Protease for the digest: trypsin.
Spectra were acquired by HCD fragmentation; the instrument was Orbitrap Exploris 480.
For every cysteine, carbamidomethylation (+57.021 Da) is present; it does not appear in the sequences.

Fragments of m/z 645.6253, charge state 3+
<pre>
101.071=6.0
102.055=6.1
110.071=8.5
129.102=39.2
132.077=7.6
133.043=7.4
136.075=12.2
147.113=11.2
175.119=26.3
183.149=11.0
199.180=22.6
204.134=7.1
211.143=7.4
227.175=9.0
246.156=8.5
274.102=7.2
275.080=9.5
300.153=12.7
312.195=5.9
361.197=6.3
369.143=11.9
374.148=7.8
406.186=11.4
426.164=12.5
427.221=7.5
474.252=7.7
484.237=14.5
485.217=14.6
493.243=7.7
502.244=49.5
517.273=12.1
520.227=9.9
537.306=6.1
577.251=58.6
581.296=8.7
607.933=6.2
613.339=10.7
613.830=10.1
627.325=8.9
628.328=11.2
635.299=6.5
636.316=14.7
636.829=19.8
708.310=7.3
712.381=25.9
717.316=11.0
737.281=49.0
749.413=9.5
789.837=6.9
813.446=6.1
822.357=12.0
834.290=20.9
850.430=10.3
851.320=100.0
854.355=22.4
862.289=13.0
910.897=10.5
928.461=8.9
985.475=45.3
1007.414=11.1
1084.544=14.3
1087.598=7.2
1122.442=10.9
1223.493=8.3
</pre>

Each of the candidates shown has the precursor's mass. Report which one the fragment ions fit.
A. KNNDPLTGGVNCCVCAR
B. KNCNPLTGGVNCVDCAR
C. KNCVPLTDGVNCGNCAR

C
The counts of b and y ions that match are 4 for A, 3 for B and 20 for C.

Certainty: 0.99
Fragment matches: y1 at 175.119; y2 at 246.156; y3 at 406.186; y4 at 520.227; y5 at 577.251; y6 at 737.281; y6++ at 369.143; y7 at 851.320; y7++ at 426.164; y9 at 1007.414; y10 at 1122.442; y11 at 1223.493; y13++ at 717.316; b4 at 502.244; b5++ at 300.153; b6 at 712.381; b8 at 928.461; b9 at 985.475; b9++ at 493.243; b10 at 1084.544; y7-NH3 at 834.290; b4-H2O at 484.237; b4-NH3 at 485.217; a4 at 474.252; internal-PL-CO at 183.149; internal-PL at 211.143; internal-TDG at 274.102; internal-NC at 275.080; internal-NCV at 374.148; internal-PLTD at 427.221; C(cam) immonium at 133.043